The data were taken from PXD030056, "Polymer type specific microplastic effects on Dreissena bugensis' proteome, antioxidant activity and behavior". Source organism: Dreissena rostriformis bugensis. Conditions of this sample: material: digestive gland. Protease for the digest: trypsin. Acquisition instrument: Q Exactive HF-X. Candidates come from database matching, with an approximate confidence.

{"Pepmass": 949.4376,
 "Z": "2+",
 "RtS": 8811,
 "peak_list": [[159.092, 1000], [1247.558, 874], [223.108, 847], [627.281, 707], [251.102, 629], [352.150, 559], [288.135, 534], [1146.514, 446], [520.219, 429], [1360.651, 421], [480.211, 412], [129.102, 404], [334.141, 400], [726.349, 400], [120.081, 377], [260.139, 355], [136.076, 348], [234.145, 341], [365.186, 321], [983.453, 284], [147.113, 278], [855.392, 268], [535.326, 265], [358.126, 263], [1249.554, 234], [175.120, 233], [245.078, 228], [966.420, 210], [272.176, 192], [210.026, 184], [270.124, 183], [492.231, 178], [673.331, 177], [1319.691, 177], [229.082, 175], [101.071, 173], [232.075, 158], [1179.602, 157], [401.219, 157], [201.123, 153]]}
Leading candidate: SYTWLTYQEVFDMSK, 99%
Mods: none; Monoisotopic mass: 1896.8604 Da; Mass error: +0.1 ppm; Explained intensity: 82%; Bonds covered: 13 of 14; Protein: Long-chain-fatty-acid--CoA ligase (DPMN_032530, A0A9D4M575); Neutral mass: 1896.861 Da; Residues whose order the peaks leave open: S1-Y2
Ion assignments: {"159.092": "imm. W", "1247.558": "y10", "223.108": "a2", "627.281": "y5", "251.102": "b2", "352.150": "b3", "288.135": "internal-TW", "1146.514": "y9", "520.219": "b4-H2O", "1360.651": "y11", "480.211": "y4", "129.102": "y1-H2O", "334.141": "b3-H2O", "726.349": "y6", "120.081": "imm. F", "260.139": "internal-TW-CO", "136.076": "imm. Y", "234.145": "y2", "365.186": "y3", "983.453": "y8", "147.113": "y1", "855.392": "y7", "966.420": "y8-NH3", "270.124": "internal-TW-H2O", "492.231": "y8++", "101.071": "imm. Q", "401.219": "internal-TWL"}